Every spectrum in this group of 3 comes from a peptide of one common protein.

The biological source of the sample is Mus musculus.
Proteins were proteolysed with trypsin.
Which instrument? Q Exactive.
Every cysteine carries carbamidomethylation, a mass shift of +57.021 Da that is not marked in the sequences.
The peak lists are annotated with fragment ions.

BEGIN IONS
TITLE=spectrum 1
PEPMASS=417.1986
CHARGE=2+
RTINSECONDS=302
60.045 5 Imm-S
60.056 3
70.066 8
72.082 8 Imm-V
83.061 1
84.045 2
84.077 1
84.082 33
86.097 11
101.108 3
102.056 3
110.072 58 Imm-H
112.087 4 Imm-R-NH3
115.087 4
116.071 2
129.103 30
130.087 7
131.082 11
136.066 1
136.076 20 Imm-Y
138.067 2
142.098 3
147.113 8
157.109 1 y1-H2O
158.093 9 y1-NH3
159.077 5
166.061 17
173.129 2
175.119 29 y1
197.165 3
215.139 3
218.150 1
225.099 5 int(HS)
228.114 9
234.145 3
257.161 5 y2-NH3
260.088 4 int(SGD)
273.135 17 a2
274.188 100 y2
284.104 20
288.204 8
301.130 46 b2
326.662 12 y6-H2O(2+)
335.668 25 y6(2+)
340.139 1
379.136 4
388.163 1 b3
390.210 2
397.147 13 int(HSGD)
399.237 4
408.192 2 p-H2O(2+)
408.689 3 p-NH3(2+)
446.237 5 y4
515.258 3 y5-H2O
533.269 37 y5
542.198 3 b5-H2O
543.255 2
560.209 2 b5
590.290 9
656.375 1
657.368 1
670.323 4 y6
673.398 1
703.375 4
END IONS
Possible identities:
  YHSGDVR | 0.99

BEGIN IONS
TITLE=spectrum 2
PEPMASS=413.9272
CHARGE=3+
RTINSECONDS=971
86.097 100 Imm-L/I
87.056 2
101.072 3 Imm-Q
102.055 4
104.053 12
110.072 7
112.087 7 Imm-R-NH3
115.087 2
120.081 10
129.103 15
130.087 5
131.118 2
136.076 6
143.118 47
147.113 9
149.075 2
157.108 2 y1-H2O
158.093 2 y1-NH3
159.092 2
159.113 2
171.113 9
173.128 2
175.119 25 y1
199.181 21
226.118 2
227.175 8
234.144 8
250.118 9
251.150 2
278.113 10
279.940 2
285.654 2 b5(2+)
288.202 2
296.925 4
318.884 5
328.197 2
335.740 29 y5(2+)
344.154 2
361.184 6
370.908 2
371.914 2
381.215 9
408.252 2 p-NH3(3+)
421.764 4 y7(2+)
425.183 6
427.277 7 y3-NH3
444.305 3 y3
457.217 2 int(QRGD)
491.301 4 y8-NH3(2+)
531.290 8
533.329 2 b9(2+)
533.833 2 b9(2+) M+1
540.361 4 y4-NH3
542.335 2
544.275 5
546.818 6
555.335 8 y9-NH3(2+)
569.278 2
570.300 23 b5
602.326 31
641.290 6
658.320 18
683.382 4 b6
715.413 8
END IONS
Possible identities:
  LQRGDILLRR | 0.95

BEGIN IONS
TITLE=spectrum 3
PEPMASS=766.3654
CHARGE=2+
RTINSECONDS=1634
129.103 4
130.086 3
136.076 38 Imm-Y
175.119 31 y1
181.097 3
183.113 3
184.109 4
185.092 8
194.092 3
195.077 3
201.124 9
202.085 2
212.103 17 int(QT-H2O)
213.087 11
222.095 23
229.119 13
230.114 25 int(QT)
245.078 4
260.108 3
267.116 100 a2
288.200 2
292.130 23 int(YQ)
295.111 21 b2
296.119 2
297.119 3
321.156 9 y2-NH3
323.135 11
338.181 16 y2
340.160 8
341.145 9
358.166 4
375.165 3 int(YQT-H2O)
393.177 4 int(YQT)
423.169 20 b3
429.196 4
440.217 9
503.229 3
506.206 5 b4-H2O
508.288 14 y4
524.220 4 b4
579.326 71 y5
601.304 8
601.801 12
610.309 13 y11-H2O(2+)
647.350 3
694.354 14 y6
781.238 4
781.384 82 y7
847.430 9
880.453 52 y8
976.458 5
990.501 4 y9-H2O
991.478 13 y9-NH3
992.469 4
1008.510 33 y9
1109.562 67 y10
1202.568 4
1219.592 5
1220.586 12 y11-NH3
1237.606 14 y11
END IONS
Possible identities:
  MYQTQVSDAGLYR | 0.99

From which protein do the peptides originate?
Prostaglandin F2 receptor negative regulator (Ptgfrn, Q9WV91).

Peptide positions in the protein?
LQRGDILLRR (87-96), YHSGDVR (215-221), MYQTQVSDAGLYR (642-654).

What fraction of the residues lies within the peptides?
Covered residues: 30/879 (3%).